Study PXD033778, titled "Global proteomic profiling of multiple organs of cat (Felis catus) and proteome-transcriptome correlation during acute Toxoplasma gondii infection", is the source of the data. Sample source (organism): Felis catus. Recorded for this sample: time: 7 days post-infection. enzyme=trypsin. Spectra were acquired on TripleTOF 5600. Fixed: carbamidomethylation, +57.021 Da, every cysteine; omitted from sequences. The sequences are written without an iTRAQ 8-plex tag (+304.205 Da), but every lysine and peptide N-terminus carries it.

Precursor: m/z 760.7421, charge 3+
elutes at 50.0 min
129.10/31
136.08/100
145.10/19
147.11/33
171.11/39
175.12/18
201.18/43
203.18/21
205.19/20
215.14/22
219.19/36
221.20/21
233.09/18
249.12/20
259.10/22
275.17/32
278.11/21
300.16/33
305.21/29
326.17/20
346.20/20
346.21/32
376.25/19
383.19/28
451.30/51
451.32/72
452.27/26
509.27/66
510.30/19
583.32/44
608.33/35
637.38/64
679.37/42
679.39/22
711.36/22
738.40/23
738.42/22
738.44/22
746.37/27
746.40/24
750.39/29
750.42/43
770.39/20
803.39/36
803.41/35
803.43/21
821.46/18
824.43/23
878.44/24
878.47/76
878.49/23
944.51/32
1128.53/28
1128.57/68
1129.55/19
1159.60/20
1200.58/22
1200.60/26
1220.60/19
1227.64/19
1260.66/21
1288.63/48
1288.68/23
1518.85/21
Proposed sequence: FMYGPLDMVALTGEK
Conf.: 0.99
Modified residues: only the fixed ones; Theoretical neutral mass: 2279.2155 Da; Bonds covered: 8 of 14; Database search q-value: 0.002; Source protein: DDHD domain-containing protein (PITPNM3, A0ABI8AE48); Residues: 657-671; Precursor neutral mass: 2279.204 Da
Peak assignments: 136.08 immonium Y, 305.21 whole tag, 326.17 PLD internal, 451.32 y1, 452.27 b1, 583.32 b2, 637.38 y3, 738.42 y4, 746.37 b3, 803.41 b4, 1128.57 b7